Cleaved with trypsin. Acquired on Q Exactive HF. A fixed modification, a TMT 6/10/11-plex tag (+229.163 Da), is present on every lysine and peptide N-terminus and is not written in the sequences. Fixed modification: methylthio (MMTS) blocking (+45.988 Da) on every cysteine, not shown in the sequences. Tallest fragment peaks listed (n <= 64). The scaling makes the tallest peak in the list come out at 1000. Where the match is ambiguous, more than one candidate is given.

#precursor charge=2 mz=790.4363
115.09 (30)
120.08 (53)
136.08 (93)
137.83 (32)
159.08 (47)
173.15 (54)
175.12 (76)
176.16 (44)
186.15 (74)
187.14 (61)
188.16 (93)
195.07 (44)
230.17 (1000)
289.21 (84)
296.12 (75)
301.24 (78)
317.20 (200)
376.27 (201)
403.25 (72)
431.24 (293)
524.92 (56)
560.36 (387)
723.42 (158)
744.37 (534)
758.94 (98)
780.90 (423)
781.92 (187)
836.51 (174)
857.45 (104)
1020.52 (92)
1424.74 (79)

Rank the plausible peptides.
* SNPTDIYPSK	99%

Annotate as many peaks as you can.
136.08 = imm Y, 230.17 = cleaved tag, 289.21 = a1+, 317.20 = b1+, 376.27 = y1+, 403.25 = a2+, 431.24 = b2+, 560.36 = y3+, 723.42 = y4+, 744.37 = b5+, 781.92 = precursor-NH3++, 836.51 = y5+, 857.45 = b6+, 1020.52 = b7+

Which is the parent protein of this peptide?
Tuberin (Tsc2, Q61037, Mus musculus), residues 1738 to 1747; it is shared, with other genes numbering 2.

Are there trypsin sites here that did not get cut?
It has none.